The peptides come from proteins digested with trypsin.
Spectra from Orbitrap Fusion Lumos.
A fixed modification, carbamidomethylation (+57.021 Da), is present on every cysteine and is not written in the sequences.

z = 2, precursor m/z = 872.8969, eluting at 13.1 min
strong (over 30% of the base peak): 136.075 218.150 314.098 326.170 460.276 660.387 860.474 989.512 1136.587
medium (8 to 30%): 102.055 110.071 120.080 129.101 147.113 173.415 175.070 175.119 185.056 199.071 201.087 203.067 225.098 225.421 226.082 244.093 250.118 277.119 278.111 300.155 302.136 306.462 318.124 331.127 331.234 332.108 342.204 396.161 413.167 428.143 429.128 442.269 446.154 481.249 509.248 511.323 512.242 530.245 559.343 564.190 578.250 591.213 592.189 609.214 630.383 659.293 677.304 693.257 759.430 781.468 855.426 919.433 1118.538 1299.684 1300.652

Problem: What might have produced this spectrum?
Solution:
#1 DSENYFETEAVEIAK (99%)

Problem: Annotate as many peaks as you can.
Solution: 102.055 -> imm(E); 120.080 -> imm(F); 129.101 -> y1-H2O; 136.075 -> imm(Y); 147.113 -> y1; 175.070 -> a2; 185.056 -> b2-H2O; 201.087 -> int. EA; 203.067 -> b2; 218.150 -> y2; 226.082 -> int. EN-H2O; 244.093 -> int. EN; 277.119 -> int. FE; 300.155 -> int. EAV; 302.136 -> int. TEA; 314.098 -> b3-H2O; 331.127 -> int. SEN; 331.234 -> y3; 332.108 -> b3; 342.204 -> int. VEI; 428.143 -> b4-H2O; 429.128 -> b4-NH3; 442.269 -> y4-H2O; 446.154 -> b4; 460.276 -> y4; 559.343 -> y5; 591.213 -> b5-H2O; 592.189 -> b5-NH3; 609.214 -> b5; 630.383 -> y6; 759.430 -> y7; 860.474 -> y8; 989.512 -> y9; 1136.587 -> y10

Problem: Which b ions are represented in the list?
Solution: b2, b3, b4 and b5.

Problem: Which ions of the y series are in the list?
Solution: y1, y2, y3, y4, y5, y6, y7, y8, y9 and y10.

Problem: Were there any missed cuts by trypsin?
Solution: Zero missed sites.